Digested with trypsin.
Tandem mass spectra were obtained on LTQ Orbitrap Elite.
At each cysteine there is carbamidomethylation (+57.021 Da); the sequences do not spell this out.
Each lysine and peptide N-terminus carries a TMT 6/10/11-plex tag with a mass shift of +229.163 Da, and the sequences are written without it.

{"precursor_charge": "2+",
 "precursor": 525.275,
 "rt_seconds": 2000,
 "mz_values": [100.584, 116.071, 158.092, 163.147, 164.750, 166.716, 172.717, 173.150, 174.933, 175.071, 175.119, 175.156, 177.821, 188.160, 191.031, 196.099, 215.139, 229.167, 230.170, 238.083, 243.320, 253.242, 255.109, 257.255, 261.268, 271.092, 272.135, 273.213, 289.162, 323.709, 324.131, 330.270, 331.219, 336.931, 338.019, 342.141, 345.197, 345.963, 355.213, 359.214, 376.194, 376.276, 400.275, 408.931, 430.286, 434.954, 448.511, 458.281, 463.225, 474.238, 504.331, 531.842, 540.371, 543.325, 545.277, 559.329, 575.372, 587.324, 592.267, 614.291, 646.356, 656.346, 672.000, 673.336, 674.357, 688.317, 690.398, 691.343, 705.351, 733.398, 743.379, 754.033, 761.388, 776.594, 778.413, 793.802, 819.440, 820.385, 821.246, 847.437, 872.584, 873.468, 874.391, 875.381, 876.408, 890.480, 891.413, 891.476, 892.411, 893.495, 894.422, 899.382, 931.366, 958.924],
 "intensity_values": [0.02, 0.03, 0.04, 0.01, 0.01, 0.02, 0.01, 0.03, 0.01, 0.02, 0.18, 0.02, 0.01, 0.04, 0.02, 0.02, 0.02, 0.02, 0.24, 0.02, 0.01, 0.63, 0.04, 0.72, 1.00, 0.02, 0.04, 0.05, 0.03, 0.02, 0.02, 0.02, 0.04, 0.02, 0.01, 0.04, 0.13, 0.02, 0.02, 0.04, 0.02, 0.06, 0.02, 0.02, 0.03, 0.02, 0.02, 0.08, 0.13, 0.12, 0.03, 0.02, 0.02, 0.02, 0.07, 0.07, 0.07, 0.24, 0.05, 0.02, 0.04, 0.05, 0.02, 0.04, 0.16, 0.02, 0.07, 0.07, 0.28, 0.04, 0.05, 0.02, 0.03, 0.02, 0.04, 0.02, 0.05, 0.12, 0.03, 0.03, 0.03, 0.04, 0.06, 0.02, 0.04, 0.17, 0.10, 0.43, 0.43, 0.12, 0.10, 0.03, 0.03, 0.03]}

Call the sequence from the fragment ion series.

Taking the precursor at m/z 525.275 with its charge of 2+, we get a neutral mass of 1048.535 Da.

y series, read from the C-terminus, starting from water plus a proton (19.018):
y1 175.119: +156.101 = R
y2 289.162: +114.043 = N
y3 376.194: +87.032 = S
y4 463.225: +87.031 = S
y5 592.267: +129.042 = E
y6 705.351: +113.084 = L/I
Last y -> MH+ (whole peptide): 344.19 = D with the terminal +229.16

In the b series, reading runs from the N-terminus and begins at a proton (1.007):
b1 345.197: +344.190 = D with the terminal +229.16
b2 458.281: +113.084 = L/I
b3 587.324: +129.043 = E
b4 674.357: +87.033 = S
b5 761.388: +87.031 = S
Final b -> MH+ less water: 270.14 = a gap consistent with N + R

The peptide in the match is DLESSNR, at 1048.535 Da by calculation. The ladders do not distinguish L from I.

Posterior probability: 99%
Ion assignments:
mz,ion
158.092,y1-17
175.119,y1
230.170,intact tag
272.135,y2-17
289.162,y2
345.197,b1
376.194,y3
430.286,a2
458.281,b2
463.225,y4
559.329,a3
587.324,b3
592.267,y5
646.356,a4
656.346,b4-18
674.357,b4
705.351,y6
733.398,a5
743.379,b5-18
761.388,b5